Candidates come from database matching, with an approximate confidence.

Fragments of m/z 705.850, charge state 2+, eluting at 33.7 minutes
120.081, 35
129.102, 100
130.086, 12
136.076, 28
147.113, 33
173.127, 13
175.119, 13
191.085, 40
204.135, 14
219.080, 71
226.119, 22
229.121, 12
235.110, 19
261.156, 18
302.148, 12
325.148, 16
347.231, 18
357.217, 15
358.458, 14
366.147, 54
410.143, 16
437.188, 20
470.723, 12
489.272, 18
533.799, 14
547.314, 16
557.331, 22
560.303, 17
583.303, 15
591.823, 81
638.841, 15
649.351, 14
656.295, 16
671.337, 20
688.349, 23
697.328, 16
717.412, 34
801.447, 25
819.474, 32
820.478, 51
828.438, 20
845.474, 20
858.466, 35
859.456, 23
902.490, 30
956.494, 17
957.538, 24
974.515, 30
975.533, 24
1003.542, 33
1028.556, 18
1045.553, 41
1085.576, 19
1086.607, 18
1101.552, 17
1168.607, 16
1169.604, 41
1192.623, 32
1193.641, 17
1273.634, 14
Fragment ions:
147.11 → y(1) +K
347.23 → y(3) +LS
547.31 → y(5) +AE
717.41 → y(7) +GI
845.47 → y(8) +Q
974.52 → y(9) +E
1045.55 → y(10) +A
1192.62 → y(11) +F
219.08 → b(2) +M(+15.99)A
366.15 → b(3) +F
437.19 → b(4) +A
129.10 → y(1)-H2O
130.09 → y(1)-NH3
828.44 → y(8)-NH3
956.49 → y(9)-H2O
302.15 → b(3)-CH4SO
191.09 → a(2)
697.33 → prec-NH3++
120.08 → immonium F
Leading candidate: M(+15.99)AFAEQGIAELSK (99%)
Monoisotopic mass: 1409.6861 Da
Matched intensity: 41%
Bond coverage: 8 of 12
Order not fixed by the main ion series: M1-A2, G7-I8, A9-E10, L11-S12

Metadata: Protein digestion was performed with trypsin. Instrument = LTQ Orbitrap Elite; fragmentation = HCD.